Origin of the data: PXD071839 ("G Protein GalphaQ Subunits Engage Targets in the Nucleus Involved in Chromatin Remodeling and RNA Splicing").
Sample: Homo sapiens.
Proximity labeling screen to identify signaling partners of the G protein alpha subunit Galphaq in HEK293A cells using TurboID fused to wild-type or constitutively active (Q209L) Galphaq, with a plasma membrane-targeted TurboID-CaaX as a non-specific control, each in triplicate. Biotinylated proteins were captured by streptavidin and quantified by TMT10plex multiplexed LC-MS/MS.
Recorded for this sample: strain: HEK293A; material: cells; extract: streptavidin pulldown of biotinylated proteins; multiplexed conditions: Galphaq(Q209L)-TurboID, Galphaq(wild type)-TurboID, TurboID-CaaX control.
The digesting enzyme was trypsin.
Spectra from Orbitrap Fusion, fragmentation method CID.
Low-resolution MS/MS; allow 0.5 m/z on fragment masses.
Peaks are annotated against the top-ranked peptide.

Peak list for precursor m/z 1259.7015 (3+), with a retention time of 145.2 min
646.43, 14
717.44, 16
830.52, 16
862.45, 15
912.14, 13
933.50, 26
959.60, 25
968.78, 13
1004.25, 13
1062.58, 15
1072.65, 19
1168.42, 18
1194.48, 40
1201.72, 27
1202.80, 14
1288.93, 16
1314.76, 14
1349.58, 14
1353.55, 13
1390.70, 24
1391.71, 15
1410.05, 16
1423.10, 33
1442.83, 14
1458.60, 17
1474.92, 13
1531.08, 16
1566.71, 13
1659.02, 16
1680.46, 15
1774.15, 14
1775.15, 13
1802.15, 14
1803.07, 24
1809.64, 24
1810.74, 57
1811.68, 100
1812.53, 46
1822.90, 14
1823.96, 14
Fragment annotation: {"y(8)": 862.45, "y(9)": 933.50, "y(10)": 1062.58, "y(13)": 1390.70, "y(14)": 1822.90, "y(14)^2": 912.14, "y(15)^2": 968.78, "y(16)^2": 1004.25, "y(19)^2": 1168.42, "y(21)^2": 1288.93, "y(22)^2": 1353.55, "y(23)^2": 1410.05, "y(25)^2": 1531.08, "y(26)^2": 1566.71, "b(3)": 646.43, "b(4)": 717.44, "b(5)": 830.52, "b(6)": 959.60, "b(7)": 1072.65, "b(8)": 1201.72, "b(9)": 1314.76, "b(10)": 1442.83, "b(16)^2": 1194.48, "b(20)^2": 1423.10, "b(21)^2": 1458.60, "b(28)^2": 1802.15, "b(8) M+1": 1202.80, "y(13) M+1": 1391.71, "y(14) M+1": 1823.96}
First choice: [TMTpro]-NVQALEIELQSQLALK[TMTpro]QSLEASLAETEGR
Match confidence: 99%
Formula: C151[13C]14H280N40[15N]4O55; Error: +0.3 ppm; Bonds covered: 16 of 28; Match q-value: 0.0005; Organism: Homo sapiens; Residues the ladder does not order: N1-Q3, S11-L13, Q17-L19, S22-G28